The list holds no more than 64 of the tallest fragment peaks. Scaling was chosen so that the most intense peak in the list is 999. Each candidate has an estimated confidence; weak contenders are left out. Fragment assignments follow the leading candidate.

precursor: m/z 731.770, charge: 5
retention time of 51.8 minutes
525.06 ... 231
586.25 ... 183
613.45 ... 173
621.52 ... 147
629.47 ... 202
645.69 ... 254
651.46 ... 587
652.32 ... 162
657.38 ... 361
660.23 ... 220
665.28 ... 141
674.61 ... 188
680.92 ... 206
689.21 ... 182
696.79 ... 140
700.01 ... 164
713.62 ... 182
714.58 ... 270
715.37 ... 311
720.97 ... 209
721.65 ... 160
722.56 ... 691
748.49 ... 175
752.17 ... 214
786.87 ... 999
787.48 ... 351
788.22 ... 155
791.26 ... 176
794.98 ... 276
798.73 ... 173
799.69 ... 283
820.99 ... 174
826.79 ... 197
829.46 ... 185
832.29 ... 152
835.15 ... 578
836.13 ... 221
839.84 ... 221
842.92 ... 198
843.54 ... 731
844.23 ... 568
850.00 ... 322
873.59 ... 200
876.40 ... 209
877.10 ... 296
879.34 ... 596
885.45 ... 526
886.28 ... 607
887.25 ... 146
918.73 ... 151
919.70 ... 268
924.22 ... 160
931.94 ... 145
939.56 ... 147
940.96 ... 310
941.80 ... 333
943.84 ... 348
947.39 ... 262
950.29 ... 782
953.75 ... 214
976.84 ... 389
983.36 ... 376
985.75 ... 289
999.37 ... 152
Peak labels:
m/z 651.46: y_5+
m/z 885.45: y_7+
m/z 999.37: y_8+
m/z 950.29: y_16++
m/z 843.54: b_14++
m/z 879.34: b_15++
m/z 943.84: b_16++
m/z 886.28: b_23+++
m/z 652.32: y_5+ iso1
Best candidate: VAKYNQ[Deamidated]LLRIEDQLAETAQYHGINSFYNLNK
Confidence in the match: 0.25
Not ruled out: VAKYN[Deamidated]QLLRIEDQLAETAQYHGINSFYNLNK (0.25); VAKYNQLLRIEDQ[Deamidated]LAETAQYHGINSFYNLNK (0.20); VAKYNQLLRIEDQLAETAQ[Deamidated]YHGINSFYNLNK (0.05); none of these (0.25)

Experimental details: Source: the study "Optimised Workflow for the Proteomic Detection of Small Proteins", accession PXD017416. Origin (species): Bacillus subtilis subsp. subtilis str. 168. Conditions of this sample: strain: 168 trp+; material: cells (intracellular proteins); extract: Arg-C digest; method: LTQ Orbitrap Elite, CID. Dissociation method: CID. Low-resolution MS/MS; allow 0.5 m/z on fragment masses.